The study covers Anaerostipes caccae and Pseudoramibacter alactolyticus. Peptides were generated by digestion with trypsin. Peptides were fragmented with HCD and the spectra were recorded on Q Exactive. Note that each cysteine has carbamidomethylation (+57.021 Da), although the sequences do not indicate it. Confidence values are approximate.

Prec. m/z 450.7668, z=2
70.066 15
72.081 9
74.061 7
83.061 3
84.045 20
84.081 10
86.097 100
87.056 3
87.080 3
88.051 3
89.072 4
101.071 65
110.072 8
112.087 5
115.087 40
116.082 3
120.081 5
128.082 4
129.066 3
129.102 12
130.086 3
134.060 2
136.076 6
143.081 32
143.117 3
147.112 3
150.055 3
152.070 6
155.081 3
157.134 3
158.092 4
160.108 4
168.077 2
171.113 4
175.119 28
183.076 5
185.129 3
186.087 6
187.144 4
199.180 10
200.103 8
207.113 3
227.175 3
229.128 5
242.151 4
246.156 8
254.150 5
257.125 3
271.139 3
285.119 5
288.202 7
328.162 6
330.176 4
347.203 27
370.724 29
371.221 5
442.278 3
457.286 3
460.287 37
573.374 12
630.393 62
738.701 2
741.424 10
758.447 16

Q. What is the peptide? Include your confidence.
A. AAQGILTAR
Reliability: confident

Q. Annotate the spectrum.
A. 74.061 is immonium T, 84.045 is immonium Q-17, 86.097 is immonium L/I, 101.071 is immonium Q, 112.087 is immonium R-17, 115.087 is a2, 143.081 is b2, 143.117 is internal-GI-28, 158.092 is y1-17, 171.113 is internal-GI, 175.119 is y1, 186.087 is internal-QG, 199.180 is internal-IL-28, 200.103 is internal-AQ, 227.175 is internal-IL, 229.128 is y2-17, 246.156 is y2, 257.125 is internal-AQG, 271.139 is b3, 328.162 is b4, 330.176 is y3-17, 347.203 is y3, 370.724 is y7-18(2+), 442.278 is y4-18, 460.287 is y4, 573.374 is y5, 630.393 is y6, 741.424 is y7-17, 758.447 is y7

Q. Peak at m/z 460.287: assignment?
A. Peak m/z 460.287 -> y4: the last 4 residues (LTAR), charge 1+.

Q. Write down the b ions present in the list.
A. b2, b3 and b4.

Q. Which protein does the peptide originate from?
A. Pyruvate, phosphate dikinase (ppdK, E6MEY3, Pseudoramibacter alactolyticus), residues 450 to 458.